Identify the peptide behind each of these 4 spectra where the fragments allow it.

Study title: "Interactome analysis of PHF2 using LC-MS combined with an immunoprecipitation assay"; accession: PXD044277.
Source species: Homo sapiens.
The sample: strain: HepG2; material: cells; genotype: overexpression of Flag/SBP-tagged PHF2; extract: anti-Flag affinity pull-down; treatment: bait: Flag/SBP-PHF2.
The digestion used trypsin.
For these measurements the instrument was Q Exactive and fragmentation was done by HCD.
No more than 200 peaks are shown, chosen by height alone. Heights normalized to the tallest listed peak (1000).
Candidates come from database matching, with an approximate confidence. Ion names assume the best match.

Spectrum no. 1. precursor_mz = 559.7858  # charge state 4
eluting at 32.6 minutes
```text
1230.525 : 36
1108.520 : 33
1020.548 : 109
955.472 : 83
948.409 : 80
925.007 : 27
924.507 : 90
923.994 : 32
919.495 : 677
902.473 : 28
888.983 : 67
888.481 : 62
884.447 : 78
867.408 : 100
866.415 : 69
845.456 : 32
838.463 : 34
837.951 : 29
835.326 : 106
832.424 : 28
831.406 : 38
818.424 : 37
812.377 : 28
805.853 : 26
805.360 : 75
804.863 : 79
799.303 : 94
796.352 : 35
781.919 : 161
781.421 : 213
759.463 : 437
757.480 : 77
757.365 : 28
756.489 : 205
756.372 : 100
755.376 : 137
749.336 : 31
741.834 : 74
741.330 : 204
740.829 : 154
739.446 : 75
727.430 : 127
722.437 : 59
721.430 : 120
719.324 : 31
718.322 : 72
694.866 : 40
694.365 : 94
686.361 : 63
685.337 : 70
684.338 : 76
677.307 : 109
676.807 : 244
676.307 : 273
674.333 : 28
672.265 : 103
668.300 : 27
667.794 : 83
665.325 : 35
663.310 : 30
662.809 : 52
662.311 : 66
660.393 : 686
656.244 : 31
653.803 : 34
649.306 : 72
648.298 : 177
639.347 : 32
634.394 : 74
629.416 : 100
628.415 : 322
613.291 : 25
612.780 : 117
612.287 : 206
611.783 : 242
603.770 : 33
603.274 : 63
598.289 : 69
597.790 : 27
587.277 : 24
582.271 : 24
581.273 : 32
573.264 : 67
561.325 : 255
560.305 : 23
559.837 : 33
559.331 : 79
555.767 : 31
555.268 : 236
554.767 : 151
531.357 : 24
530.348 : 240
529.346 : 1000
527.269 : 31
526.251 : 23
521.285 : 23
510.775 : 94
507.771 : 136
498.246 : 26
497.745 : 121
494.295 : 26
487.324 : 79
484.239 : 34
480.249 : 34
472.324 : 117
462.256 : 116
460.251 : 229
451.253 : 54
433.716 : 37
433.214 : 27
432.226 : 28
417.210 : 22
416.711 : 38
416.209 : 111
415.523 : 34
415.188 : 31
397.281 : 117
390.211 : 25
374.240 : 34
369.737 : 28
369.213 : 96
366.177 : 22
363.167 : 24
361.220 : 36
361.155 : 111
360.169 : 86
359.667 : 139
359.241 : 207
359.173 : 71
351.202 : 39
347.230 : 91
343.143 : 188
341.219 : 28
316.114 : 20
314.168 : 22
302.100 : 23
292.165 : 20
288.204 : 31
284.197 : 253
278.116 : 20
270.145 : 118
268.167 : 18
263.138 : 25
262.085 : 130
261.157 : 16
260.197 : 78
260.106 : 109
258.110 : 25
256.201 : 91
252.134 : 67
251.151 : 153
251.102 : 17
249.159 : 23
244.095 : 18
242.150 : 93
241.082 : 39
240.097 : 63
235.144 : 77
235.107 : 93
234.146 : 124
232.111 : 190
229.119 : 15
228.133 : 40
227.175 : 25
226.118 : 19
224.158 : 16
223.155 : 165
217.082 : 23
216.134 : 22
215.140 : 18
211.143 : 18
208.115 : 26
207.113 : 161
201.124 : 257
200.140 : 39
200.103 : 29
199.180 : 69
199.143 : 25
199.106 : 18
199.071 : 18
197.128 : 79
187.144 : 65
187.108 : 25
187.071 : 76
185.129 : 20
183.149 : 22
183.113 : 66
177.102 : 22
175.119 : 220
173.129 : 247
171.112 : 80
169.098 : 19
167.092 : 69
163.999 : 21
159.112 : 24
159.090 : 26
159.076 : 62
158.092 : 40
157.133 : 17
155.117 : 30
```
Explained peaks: 175.119 -> y1, 288.204 -> y2, 359.241 -> y3, 472.324 -> y4, 529.346 -> y5, 628.415 -> y6, 251.151 -> b2, 366.177 -> b3, 718.322 -> b6, 359.667 -> b6²⁺, 831.406 -> b7, 416.209 -> b7²⁺, 497.745 -> b8²⁺, 1108.520 -> b9, 554.767 -> b9²⁺, 611.783 -> b10²⁺, 676.307 -> b11²⁺, 740.829 -> b12²⁺, 804.863 -> b13²⁺, 158.092 -> y1-NH3, 739.446 -> y7-NH3, 603.274 -> b10-NH3²⁺, 667.794 -> b11-NH3²⁺, 223.155 -> a2, 242.150 -> int(GLA), 341.219 -> int(VGLA), 224.158 -> a2+i, 360.169 -> b6²⁺+i, 416.711 -> b7²⁺+i, 417.210 -> b7²⁺+2i, 498.246 -> b8²⁺+i, 530.348 -> y5+i, 531.357 -> y5+2i, 603.770 -> b10-NH3²⁺+i, 612.287 -> b10²⁺+i, 629.416 -> y6+i, 668.300 -> b11-NH3²⁺+i, 676.807 -> b11²⁺+i, 677.307 -> b11²⁺+2i, 719.324 -> b6+i, 741.330 -> b12²⁺+i, 741.834 -> b12²⁺+2i, 805.360 -> b13²⁺+i
Putative peptide: HIDSAH[Carbamidomethyl]LYNNEEQVGLAIR (prob. 55%) / HID[Carbamidomethyl]SAHLYNNEEQVGLAIR (prob. 15%)
Positional isomers that this scan does not fully resolve.

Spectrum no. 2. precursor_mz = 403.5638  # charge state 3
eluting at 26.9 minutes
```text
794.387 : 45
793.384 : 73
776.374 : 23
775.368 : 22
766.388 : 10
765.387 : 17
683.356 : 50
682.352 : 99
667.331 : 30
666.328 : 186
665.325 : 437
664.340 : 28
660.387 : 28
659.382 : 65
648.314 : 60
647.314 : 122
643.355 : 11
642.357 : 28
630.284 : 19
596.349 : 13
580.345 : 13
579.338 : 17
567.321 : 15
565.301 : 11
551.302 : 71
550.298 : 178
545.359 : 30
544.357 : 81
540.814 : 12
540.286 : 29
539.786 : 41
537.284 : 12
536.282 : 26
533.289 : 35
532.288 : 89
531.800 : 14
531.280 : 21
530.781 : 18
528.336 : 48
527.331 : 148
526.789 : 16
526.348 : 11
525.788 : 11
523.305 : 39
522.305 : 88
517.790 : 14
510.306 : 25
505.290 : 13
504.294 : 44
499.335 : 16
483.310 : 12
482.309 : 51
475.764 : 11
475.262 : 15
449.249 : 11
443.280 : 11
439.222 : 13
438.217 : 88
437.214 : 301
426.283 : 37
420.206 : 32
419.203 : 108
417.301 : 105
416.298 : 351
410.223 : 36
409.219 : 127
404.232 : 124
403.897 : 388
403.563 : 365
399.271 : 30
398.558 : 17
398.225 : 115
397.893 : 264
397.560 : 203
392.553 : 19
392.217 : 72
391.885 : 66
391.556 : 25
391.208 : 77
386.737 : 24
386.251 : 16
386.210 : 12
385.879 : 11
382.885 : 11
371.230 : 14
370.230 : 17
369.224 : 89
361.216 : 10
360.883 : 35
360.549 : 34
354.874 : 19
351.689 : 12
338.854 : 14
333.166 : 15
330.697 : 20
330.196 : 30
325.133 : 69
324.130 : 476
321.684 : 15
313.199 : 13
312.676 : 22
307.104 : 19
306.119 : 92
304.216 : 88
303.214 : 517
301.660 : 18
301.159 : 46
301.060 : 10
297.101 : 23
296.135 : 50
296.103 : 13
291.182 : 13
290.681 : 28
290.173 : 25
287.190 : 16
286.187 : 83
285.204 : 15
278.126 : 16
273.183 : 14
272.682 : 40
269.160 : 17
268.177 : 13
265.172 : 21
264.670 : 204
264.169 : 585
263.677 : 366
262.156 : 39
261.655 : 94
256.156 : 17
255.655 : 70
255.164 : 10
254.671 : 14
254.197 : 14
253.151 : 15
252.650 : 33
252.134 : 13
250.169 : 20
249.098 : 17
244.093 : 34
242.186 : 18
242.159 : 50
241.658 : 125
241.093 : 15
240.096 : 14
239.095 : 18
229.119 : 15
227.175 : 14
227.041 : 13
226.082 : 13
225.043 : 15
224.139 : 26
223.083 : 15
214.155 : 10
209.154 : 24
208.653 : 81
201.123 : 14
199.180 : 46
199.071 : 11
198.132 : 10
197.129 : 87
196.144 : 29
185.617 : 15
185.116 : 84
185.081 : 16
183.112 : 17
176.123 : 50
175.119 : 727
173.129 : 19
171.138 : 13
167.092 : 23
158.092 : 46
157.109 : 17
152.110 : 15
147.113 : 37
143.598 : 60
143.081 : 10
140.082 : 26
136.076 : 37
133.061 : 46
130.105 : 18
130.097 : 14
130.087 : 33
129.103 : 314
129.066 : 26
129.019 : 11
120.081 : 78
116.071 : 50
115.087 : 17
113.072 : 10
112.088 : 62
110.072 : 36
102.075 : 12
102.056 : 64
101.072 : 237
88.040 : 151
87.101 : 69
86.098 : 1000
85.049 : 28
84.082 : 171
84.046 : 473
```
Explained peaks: 175.119 -> y1, 303.214 -> y2, 152.110 -> y2²⁺, 416.298 -> y3, 208.653 -> y3²⁺, 544.357 -> y4, 272.682 -> y4²⁺, 659.382 -> y5, 330.196 -> y5²⁺, 386.737 -> y6²⁺, 443.280 -> y7²⁺, 360.549 -> y8³⁺, 324.130 -> b2, 437.214 -> b3, 550.298 -> b4, 665.325 -> b5, 333.166 -> b5²⁺, 793.384 -> b6, 517.790 -> b8²⁺, 157.109 -> y1-H2O, 158.092 -> y1-NH3, 285.204 -> y2-H2O, 286.187 -> y2-NH3, 143.598 -> y2-NH3²⁺, 399.271 -> y3-NH3, 526.348 -> y4-H2O, 527.331 -> y4-NH3, 264.169 -> y4-NH3²⁺, 642.357 -> y5-NH3, 321.684 -> y5-NH3²⁺, 306.119 -> b2-H2O, 419.203 -> b3-H2O, 532.288 -> b4-H2O, 647.314 -> b5-H2O, 775.368 -> b6-H2O, 102.056 -> a1, 296.135 -> a2, 409.219 -> a3, 522.305 -> a4, 765.387 -> a6, 397.560 -> precursor-H2O³⁺, 403.563 -> precursor³⁺, 199.180 -> int(LL-CO), 201.123 -> int(LD-CO), 227.175 -> int(LL), 229.119 -> int(LD), 242.186 -> int(LK), 244.093 -> int(DQ), 536.282 -> int(H[Carbamidomethyl]LLD), 84.046 -> imm(E-H2O), 84.082 -> imm(K-NH3), 86.098 -> imm(L/I), 88.040 -> imm(D), 101.072 -> imm(Q), 110.072 -> imm(H), 112.088 -> imm(R-NH3), 85.049 -> imm(E-H2O)+i, 87.101 -> imm(L/I)+i, 102.075 -> imm(Q)+i, 176.123 -> y1+i, 209.154 -> y3²⁺+i, 264.670 -> y4-NH3²⁺+i, 265.172 -> y4-NH3²⁺+2i, 273.183 -> y4²⁺+i, 287.190 -> y2-NH3+i, 304.216 -> y2+i, 325.133 -> b2+i, 330.697 -> y5²⁺+i, 360.883 -> y8³⁺+i, 361.216 -> y8³⁺+2i, 397.893 -> precursor-H2O³⁺+i, 398.225 -> precursor-H2O³⁺+2i, 398.558 -> precursor-H2O³⁺+3i, 403.897 -> precursor³⁺+i, 404.232 -> precursor³⁺+2i, 410.223 -> a3+i, 417.301 -> y3+i, 420.206 -> b3-H2O+i, 438.217 -> b3+i, 439.222 -> b3+2i, 523.305 -> a4+i, 528.336 -> y4-NH3+i, 533.289 -> b4-H2O+i, 537.284 -> int(H[Carbamidomethyl]LLD)+i, 545.359 -> y4+i, 551.302 -> b4+i, 643.355 -> y5-NH3+i, 648.314 -> b5-H2O+i, 660.387 -> y5+i, 666.328 -> b5+i, 667.331 -> b5+2i, 766.388 -> a6+i, 794.387 -> b6+i
Putative peptide: EH[Carbamidomethyl]LLDQLKR (prob. 45%) / [Carbamidomethyl]-EHLLDQLKR (prob. 20%) / E[Carbamidomethyl]HLLDQLKR (prob. 10%)
Positional isomers that this scan does not fully resolve.

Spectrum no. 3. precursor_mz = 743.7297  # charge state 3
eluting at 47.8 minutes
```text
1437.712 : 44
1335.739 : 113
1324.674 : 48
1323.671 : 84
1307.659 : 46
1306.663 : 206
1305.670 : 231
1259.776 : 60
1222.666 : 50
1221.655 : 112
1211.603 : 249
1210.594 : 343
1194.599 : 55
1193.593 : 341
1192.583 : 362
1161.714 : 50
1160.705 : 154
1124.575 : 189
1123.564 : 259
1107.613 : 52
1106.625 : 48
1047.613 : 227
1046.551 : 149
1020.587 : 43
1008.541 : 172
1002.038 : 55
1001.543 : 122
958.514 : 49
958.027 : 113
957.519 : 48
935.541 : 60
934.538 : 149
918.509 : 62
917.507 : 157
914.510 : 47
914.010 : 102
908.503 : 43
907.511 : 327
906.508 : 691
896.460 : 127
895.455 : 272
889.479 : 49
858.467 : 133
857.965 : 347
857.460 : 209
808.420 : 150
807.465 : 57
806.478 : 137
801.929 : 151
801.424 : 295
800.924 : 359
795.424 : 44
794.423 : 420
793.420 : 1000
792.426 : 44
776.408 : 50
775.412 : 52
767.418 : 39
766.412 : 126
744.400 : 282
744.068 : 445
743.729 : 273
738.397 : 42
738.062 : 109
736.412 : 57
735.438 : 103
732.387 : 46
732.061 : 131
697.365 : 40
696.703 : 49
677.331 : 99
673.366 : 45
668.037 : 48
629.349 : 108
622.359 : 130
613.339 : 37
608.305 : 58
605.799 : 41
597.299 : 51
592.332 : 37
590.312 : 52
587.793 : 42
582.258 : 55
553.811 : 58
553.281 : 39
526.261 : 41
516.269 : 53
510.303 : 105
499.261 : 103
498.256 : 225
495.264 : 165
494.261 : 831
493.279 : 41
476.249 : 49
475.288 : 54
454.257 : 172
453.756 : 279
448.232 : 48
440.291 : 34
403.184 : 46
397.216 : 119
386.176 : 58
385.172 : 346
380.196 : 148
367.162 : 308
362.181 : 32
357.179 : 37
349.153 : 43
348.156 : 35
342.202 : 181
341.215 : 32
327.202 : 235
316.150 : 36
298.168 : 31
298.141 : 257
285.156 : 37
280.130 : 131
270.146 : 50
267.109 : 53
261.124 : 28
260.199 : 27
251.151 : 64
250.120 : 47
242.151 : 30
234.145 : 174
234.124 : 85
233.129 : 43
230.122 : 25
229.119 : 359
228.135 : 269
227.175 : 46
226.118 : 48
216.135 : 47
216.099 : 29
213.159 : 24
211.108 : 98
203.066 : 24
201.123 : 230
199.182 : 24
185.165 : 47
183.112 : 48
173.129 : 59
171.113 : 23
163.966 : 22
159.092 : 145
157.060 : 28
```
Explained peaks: 234.145 -> y2, 397.216 -> y3, 494.261 -> y4, 622.359 -> y5, 736.412 -> y6, 793.420 -> y7, 906.508 -> y8, 453.756 -> y8²⁺, 510.303 -> y9²⁺, 1106.625 -> y10, 553.811 -> y10²⁺, 1221.655 -> y11, 800.924 -> y14²⁺, 857.460 -> y15²⁺, 914.010 -> y16²⁺, 957.519 -> y17²⁺, 696.703 -> y19³⁺, 229.119 -> b2, 316.150 -> b3, 403.184 -> b4, 516.269 -> b5, 629.349 -> b6, 766.412 -> b7, 895.455 -> b8, 448.232 -> b8²⁺, 1008.541 -> b9, 1123.564 -> b10, 1210.594 -> b11, 605.799 -> b11²⁺, 1323.671 -> b12, 216.135 -> y2-H2O, 476.249 -> y4-H2O, 775.412 -> y7-H2O, 889.479 -> y8-NH3, 211.108 -> b2-H2O, 298.141 -> b3-H2O, 385.172 -> b4-H2O, 498.256 -> b5-H2O, 553.281 -> b10-H2O²⁺, 1192.583 -> b11-H2O, 1305.670 -> b12-H2O, 201.123 -> a2, 738.062 -> precursor-NH3³⁺, 743.729 -> precursor³⁺, 171.113 -> int(LG), 199.182 -> int(II-CO), 203.066 -> int(DS), 227.175 -> int(II), 233.129 -> int(PY-CO), 251.151 -> int(IH), 261.124 -> int(PY), 267.109 -> int(HE), 285.156 -> int(LGN), 348.156 -> int(PYS), 362.181 -> int(IHE-H2O), 380.196 -> int(IHE), 493.279 -> int(IIHE), 230.122 -> b2+i, 386.176 -> b4-H2O+i, 454.257 -> y8²⁺+i, 495.264 -> y4+i, 499.261 -> b5-H2O+i, 738.397 -> precursor-NH3³⁺+i, 744.068 -> precursor³⁺+i, 744.400 -> precursor³⁺+2i, 767.418 -> b7+i, 794.423 -> y7+i, 795.424 -> y7+2i, 801.424 -> y14²⁺+i, 801.929 -> y14²⁺+2i, 857.965 -> y15²⁺+i, 858.467 -> y15²⁺+2i, 896.460 -> b8+i, 907.511 -> y8+i, 914.510 -> y16²⁺+i, 1124.575 -> b10+i, 1193.593 -> b11-H2O+i, 1194.599 -> b11-H2O+2i, 1211.603 -> b11+i, 1222.666 -> y11+i, 1306.663 -> b12-H2O+i, 1307.659 -> b12-H2O+2i, 1324.674 -> b12+i
Putative peptide: [Formyl]-LSSSIIHEIDSILGNKPYSK (prob. 80%)

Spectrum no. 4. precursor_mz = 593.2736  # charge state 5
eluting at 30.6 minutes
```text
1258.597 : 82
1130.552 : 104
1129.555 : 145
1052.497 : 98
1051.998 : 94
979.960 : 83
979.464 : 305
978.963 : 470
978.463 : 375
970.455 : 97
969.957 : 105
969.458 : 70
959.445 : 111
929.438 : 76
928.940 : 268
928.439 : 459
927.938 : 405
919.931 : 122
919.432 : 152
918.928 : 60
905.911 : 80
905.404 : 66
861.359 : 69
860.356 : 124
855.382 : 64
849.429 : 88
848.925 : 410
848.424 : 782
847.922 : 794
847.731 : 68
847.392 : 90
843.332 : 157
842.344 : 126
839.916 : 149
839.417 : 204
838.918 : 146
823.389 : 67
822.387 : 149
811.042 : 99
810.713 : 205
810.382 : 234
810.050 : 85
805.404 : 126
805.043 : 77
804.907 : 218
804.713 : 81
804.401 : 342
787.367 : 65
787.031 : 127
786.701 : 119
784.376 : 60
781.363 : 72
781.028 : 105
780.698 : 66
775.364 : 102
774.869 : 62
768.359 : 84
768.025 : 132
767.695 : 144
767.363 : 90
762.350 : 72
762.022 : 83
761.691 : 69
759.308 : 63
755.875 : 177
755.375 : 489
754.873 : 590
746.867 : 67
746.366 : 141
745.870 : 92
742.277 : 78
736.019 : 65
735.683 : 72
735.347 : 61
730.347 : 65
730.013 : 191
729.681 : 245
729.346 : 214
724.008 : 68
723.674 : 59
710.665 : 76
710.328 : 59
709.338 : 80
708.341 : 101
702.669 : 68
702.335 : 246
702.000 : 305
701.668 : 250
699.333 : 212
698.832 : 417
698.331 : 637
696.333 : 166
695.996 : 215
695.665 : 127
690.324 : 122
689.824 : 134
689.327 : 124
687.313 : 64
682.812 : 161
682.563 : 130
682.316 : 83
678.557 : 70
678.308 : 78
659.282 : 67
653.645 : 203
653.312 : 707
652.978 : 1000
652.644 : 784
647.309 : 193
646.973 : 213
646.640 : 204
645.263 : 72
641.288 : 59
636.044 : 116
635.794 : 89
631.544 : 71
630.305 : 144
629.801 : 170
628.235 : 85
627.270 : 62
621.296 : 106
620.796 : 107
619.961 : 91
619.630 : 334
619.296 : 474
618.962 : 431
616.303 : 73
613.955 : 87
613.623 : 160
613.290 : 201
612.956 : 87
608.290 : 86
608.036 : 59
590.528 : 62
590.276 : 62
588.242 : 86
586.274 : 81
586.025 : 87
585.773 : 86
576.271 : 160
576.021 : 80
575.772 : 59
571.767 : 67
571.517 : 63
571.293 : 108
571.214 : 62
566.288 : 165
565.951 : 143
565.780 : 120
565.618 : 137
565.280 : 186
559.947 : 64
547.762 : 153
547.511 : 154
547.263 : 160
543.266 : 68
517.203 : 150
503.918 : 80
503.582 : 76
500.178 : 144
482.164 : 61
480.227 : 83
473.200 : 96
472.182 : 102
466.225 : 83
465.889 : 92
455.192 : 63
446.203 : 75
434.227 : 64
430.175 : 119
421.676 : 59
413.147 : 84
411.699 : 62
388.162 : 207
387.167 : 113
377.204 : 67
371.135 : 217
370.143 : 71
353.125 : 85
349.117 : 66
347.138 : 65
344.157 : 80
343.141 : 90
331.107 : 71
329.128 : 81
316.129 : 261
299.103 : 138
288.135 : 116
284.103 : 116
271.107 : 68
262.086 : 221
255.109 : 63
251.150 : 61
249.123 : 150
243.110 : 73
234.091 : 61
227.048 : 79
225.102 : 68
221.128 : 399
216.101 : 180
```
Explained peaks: 377.204 -> y3, 708.341 -> y5, 822.387 -> y6, 411.699 -> y6²⁺, 959.445 -> y7, 480.227 -> y7²⁺, 1129.555 -> y9, 565.280 -> y9²⁺, 1258.597 -> y10, 629.801 -> y10²⁺, 698.331 -> y11²⁺, 465.889 -> y11³⁺, 754.873 -> y12²⁺, 503.582 -> y12³⁺, 804.401 -> y13²⁺, 847.922 -> y14²⁺, 927.938 -> y15²⁺, 618.962 -> y15³⁺, 978.463 -> y16²⁺, 652.644 -> y16³⁺, 1051.998 -> y17²⁺, 701.668 -> y17³⁺, 735.347 -> y18³⁺, 388.162 -> b3, 517.203 -> b4, 588.242 -> b5, 645.263 -> b6, 759.308 -> b7, 860.356 -> b8, 620.796 -> y10-H2O²⁺, 689.327 -> y11-H2O²⁺, 689.824 -> y11-NH3²⁺, 745.870 -> y12-H2O²⁺, 746.366 -> y12-NH3²⁺, 838.918 -> y14-H2O²⁺, 839.417 -> y14-NH3²⁺, 918.928 -> y15-H2O²⁺, 919.432 -> y15-NH3²⁺, 969.458 -> y16-H2O²⁺, 969.957 -> y16-NH3²⁺, 371.135 -> b3-NH3, 500.178 -> b4-NH3, 571.214 -> b5-NH3, 628.235 -> b6-NH3, 742.277 -> b7-NH3, 842.344 -> b8-H2O, 843.332 -> b8-NH3, 221.128 -> int(TF-CO), 234.091 -> int(TC[Carbamidomethyl]-CO), 243.110 -> int(AGN), 249.123 -> int(TF), 251.150 -> int(LH), 262.086 -> int(TC[Carbamidomethyl]), 288.135 -> int(WE-CO), 316.129 -> int(WE), 329.128 -> int(C[Carbamidomethyl]SV-H2O), 331.107 -> int(TC[Carbamidomethyl]S-H2O), 344.157 -> int(AGNT), 347.138 -> int(C[Carbamidomethyl]SV), 349.117 -> int(TC[Carbamidomethyl]S), 387.167 -> int(WEA), 430.175 -> int(NWE), 466.225 -> y11³⁺+i, 503.918 -> y12³⁺+i, 565.780 -> y9²⁺+i, 619.296 -> y15³⁺+i, 619.630 -> y15³⁺+2i, 619.961 -> y15³⁺+3i, 621.296 -> y10-H2O²⁺+i, 630.305 -> y10²⁺+i, 652.978 -> y16³⁺+i, 653.312 -> y16³⁺+2i, 653.645 -> y16³⁺+3i, 690.324 -> y11-NH3²⁺+i, 698.832 -> y11²⁺+i, 699.333 -> y11²⁺+2i, 702.000 -> y17³⁺+i, 702.335 -> y17³⁺+2i, 702.669 -> y17³⁺+3i, 735.683 -> y18³⁺+i, 736.019 -> y18³⁺+2i, 746.867 -> y12-NH3²⁺+i, 755.375 -> y12²⁺+i, 755.875 -> y12²⁺+2i, 804.907 -> y13²⁺+i, 805.404 -> y13²⁺+2i, 823.389 -> y6+i, 839.916 -> y14-NH3²⁺+i, 848.424 -> y14²⁺+i, 848.925 -> y14²⁺+2i, 849.429 -> y14²⁺+3i, 861.359 -> b8+i, 919.931 -> y15-NH3²⁺+i, 928.439 -> y15²⁺+i, 928.940 -> y15²⁺+2i, 929.438 -> y15²⁺+3i, 970.455 -> y16-NH3²⁺+i, 978.963 -> y16²⁺+i, 979.464 -> y16²⁺+2i, 979.960 -> y16²⁺+3i, 1052.497 -> y17²⁺+i, 1130.552 -> y9+i
Putative peptide: SNWEAGNTFTC[Carbamidomethyl]SVLHEGLHNHH[Carbamidomethyl]TEK (prob. 45%) / SNWEAGNTFTC[Carbamidomethyl]SVLHEGLHNHHTE[Carbamidomethyl]K (prob. 20%) / SNWEAGNTFTC[Carbamidomethyl]SVLHEGLHNH[Carbamidomethyl]HTEK (prob. 10%)
Positional isomers that this scan does not fully resolve.